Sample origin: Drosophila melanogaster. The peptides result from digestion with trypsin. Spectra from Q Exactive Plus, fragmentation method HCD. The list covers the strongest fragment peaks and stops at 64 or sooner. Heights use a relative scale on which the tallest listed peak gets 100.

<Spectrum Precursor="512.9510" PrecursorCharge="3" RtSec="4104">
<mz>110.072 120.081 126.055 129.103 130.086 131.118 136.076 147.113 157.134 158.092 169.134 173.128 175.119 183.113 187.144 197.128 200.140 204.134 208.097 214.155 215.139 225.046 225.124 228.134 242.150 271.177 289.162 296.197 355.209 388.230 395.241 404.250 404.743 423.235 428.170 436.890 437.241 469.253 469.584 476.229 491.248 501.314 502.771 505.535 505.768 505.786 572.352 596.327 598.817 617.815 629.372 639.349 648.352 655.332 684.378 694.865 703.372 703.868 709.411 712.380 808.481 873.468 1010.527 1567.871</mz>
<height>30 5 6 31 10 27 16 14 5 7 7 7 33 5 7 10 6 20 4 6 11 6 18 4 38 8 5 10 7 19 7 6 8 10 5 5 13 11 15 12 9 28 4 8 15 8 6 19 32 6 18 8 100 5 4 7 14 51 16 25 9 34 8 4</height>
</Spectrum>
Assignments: 147.113 y1 +K, 204.134 y2 +G, 404.250 y4 +SL, 873.468 y8, 437.241 y8(2+), 1010.527 y9 +H, 505.768 y9(2+), 598.817 y11(2+) +SV, 648.352 y12(2+) +V, 712.380 y13(2+) +Q, 242.150 b2 +IQ, 129.103 y1-H2O, 130.086 y1-NH3, 639.349 y12-H2O(2+), 703.372 y13-H2O(2+), 703.868 y13-NH3(2+), 225.124 b2-NH3, 214.155 a2, 200.140 int(QV-CO), 228.134 int(QV), 423.235 int(VSVH), 110.072 Imm-H
Peptide matches:
1. IQVSVHPKDESLGK, probability 0.99
Modified residues: none; Chemical formula: C67H113N19O22; Error: +0.3 ppm; Intensity explained: 54%; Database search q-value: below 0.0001; Protein match: Bifunctional glutamate/proline--tRNA ligase (GluProRS, P28668); Organism: Drosophila melanogaster; Measured neutral mass: 1535.831 Da; Residues whose order the peaks leave open: S4-V5, P7-E10, S11-L12